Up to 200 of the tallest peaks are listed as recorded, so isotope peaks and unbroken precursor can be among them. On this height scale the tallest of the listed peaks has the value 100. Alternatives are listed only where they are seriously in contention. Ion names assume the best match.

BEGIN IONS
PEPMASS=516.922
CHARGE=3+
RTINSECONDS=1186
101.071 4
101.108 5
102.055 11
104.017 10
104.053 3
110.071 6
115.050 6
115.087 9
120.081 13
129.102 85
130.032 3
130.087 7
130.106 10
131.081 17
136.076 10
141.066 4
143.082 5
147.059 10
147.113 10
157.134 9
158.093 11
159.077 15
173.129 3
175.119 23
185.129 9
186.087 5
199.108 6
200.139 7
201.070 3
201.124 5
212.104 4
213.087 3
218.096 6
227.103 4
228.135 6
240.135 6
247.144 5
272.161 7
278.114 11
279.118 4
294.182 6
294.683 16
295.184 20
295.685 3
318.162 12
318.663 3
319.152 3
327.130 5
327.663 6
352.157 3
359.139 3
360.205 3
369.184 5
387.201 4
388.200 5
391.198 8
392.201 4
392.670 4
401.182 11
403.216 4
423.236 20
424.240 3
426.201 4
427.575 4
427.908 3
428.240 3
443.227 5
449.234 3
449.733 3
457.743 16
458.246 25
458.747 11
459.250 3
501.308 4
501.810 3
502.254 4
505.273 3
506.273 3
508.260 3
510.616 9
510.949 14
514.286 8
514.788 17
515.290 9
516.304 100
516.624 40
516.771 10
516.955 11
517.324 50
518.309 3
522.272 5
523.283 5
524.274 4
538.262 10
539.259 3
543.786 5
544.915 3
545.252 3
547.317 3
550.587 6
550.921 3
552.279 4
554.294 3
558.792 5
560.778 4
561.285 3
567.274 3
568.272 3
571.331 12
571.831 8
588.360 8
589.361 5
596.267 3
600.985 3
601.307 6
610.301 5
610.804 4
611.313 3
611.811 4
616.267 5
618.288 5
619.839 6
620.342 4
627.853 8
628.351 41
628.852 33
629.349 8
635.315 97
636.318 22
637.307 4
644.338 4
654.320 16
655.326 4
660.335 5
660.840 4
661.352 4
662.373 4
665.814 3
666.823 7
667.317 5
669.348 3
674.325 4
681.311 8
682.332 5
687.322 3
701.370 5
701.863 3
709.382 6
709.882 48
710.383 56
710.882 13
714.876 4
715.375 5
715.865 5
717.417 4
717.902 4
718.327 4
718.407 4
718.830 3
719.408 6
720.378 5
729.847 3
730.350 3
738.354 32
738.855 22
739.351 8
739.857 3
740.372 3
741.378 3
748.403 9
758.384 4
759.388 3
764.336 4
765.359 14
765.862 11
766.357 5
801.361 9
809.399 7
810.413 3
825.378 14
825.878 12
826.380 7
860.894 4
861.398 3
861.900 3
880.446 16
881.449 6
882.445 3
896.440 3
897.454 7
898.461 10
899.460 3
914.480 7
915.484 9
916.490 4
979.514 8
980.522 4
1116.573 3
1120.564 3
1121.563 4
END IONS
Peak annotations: 175.119 y1 +R | 423.236 y3 +TF | 538.262 y4 +D | 635.315 y5 +P | 318.162 y5^2 | 748.403 y6 +L | 618.288 y10^2 | 682.332 y11^2 +K | 186.087 b2 +NA | 443.227 b4 +KE | 654.320 b6 +PN | 327.663 b6^2 | 801.361 b7 +M(ox) | 401.182 b7^2 | 426.201 b4-17 | 522.272 b5-18 | 319.152 b6-17^2 | 392.670 b7-17^2 | 158.093 a2 | 359.139 int. PNM(ox) | 101.108 immonium K | 102.055 immonium E | 104.053 immonium M | 120.081 immonium F | 318.663 y5^2 13C | 424.240 y3 13C | 636.318 y5 13C | 655.326 b6 13C
Best match: NAKEPNM(ox)LPDTFR
Certainty: almost certain
Modified residues: oxidation on M7
Chemical formula: C66H105N19O22S
Monoisotopic mass: 1547.7402 Da
Share of listed intensity explained: 18%
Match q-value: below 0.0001
Protein match: Prepilin-type N-terminal cleavage/methylation domain-containing protein (Amuc_0563, B2UPC3)
Taxon: Akkermansia muciniphila
Observed mass: 1547.744 Da

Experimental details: The sample derives from Akkermansia muciniphila ATCC BAA-835. Protein cleavage by trypsin. Acquired on Orbitrap Exploris 480 with HCD.